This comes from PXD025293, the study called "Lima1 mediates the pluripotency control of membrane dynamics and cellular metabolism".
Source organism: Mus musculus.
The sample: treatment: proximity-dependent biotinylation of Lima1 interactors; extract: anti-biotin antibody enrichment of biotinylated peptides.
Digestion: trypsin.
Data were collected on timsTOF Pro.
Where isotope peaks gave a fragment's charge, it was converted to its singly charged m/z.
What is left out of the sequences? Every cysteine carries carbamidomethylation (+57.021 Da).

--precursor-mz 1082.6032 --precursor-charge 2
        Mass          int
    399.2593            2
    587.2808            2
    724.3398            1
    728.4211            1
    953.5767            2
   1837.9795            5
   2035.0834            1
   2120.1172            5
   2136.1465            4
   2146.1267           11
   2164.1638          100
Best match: LSSVTLSIIHCPPVTTAVIR [about even]
Ions assigned: 953.58 is y_9